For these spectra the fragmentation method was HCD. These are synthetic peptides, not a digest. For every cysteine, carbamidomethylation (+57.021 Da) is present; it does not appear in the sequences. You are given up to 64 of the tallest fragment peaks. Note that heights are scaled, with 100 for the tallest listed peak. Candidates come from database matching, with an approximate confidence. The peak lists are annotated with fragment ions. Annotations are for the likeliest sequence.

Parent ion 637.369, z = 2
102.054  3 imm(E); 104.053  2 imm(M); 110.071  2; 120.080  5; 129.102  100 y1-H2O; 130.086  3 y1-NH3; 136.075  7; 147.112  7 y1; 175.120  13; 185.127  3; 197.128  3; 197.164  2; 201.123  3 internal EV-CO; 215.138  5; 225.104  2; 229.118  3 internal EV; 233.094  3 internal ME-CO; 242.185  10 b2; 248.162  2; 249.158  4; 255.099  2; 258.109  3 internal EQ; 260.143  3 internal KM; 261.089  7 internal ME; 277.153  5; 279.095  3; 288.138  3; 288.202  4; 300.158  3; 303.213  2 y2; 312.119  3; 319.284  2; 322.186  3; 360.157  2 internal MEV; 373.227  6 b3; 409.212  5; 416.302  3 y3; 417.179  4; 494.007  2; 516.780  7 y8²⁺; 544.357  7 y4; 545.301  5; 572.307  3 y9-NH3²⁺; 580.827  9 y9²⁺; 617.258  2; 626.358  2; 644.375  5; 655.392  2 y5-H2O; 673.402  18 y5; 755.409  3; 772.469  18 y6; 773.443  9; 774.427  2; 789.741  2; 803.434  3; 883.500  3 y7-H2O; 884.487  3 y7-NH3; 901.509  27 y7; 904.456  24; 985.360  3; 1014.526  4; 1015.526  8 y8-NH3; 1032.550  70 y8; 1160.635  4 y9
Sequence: LKMEVEQLRK 99%
Elemental formula: C55H100N16O16S; Calculated mass: 1272.7224 Da; Explained intensity: 69%; Observed mass: 1272.723 Da; Stretches of unproven order: none